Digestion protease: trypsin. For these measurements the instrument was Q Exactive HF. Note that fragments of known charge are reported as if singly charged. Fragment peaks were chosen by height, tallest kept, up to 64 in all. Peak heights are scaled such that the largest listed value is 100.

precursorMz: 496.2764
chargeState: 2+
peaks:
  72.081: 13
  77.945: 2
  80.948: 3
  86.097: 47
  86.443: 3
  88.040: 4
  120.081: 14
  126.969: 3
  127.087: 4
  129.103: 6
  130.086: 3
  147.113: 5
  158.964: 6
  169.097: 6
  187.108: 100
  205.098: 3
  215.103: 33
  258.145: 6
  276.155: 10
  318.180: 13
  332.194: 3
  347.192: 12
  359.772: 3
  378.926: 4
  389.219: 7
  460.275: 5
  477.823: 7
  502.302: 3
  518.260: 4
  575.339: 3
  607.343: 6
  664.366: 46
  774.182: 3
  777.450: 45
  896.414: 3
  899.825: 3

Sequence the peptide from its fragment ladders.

The neutral mass is 990.538 Da for the 2+ precursor at m/z 496.2764.

The y ladder begins at 19.018 (water plus a proton) and is read from the C-terminus:
y1 147.113: +128.095 = K
y2 276.155: +129.042 = E
y3 347.192: +71.037 = A
y4 460.275: +113.083 = L/I
y5 607.343: +147.068 = F
y6 664.366: +57.023 = G
y7 777.450: +113.084 = L/I
From the end of the y ladder to the whole peptide (MH+): 214.10 = maybe D + V; order not shown

So far the sequence reads <gap 214.10>LGFLAEK, with masses in place of the unread parts. Mass does not tell L from I, so L stands for either.

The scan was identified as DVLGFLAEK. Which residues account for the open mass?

DV accounts for the 214.10 gap (calc. 214.095).
Peptide mass: 990.539 Da (calculated).

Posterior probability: 0.99
Annotation: a2 (187.108); immonium L/I (86.097); y6 (664.366); y7 (777.450); b2 (215.103); immonium F (120.081); int(LGF) (318.180); immonium V (72.081); y3 (347.192); y2 (276.155); int(GFLA) (389.219); y2-H2O (258.145); y1-H2O (129.103); y5 (607.343); y1 (147.113); y4 (460.275); a1 (88.040); int(GF) (205.098); int(FLA) (332.194); y1-NH3 (130.086)